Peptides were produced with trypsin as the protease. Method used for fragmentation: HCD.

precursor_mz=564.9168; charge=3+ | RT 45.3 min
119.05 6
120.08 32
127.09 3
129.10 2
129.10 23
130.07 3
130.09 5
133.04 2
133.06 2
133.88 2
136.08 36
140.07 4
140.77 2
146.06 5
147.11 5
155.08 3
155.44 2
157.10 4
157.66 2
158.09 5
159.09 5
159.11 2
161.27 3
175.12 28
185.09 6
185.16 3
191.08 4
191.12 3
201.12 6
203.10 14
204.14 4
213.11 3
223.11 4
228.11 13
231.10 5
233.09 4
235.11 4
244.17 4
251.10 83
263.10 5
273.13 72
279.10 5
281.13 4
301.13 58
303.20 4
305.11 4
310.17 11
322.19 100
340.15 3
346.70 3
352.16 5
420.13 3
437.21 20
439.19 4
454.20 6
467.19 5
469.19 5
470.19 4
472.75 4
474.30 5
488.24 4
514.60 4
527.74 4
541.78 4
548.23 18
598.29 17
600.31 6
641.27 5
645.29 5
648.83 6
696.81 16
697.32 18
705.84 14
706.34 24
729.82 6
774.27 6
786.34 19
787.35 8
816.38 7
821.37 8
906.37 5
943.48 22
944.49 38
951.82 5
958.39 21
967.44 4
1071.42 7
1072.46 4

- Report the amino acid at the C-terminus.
  It is arginine (R).

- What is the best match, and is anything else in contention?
  HYPSIHGDFSN(+0.98)DFR 99%

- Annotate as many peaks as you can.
  175.12 is y1 | 322.19 is y2 | 437.21 is y3 | 786.34 is y6 | 958.39 is y8 | 548.23 is y9 2+ | 696.81 is y12 2+ | 301.13 is b2 | 598.29 is b5 | 454.20 is b8 2+ | 527.74 is b9 2+ | 158.09 is y1-NH3 | 273.13 is a2 | 157.10 is int PS-CO | 185.09 is int PS | 201.12 is int SI | 235.11 is int FS | 263.10 is int DF | 120.08 is immonium F | 136.08 is immonium Y | 697.32 is y12 2+ isotope